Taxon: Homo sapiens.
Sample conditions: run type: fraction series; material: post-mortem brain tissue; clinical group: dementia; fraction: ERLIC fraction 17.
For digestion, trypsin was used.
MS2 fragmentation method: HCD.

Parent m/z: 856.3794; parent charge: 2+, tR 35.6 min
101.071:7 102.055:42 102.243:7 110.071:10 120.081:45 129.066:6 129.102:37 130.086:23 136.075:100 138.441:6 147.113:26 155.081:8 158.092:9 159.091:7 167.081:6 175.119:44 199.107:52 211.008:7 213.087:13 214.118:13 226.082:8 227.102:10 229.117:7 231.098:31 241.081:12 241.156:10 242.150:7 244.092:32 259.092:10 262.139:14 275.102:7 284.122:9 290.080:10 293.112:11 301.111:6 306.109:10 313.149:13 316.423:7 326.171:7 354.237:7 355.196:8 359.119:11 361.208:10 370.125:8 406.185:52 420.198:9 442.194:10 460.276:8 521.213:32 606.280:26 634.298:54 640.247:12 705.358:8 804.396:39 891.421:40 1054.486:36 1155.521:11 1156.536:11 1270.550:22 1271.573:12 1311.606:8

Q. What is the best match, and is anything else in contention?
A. (+42.01)-GVNEDTYSGILDC(+57.02)AR (confidence 0.99)

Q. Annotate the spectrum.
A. Imm-E 102.055 | Imm-Y 136.075 | y1-NH3 158.092 | y1 175.119 | b2 199.107 | VN internal 214.118 | NE-H2O internal 226.082 | LD internal 229.117 | NE internal 244.092 | b3 313.149 | NED internal 359.119 | y3 406.185 | b4 442.194 | y4 521.213 | y5 634.298 | b6-H2O 640.247 | y7 804.396 | y8 891.421 | y9 1054.486 | y11 1270.550

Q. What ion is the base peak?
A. m/z 136.075 is Imm-Y: the immonium ion of tyrosine.

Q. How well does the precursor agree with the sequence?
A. The error is -4.5 ppm relative to the theoretical m/z of 856.3832.

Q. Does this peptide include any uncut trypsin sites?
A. Missed cleavages: none.

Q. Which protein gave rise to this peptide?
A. Mitochondrial glutamate carrier 1 (SLC25A22, Q9H936), residues 259 to 273.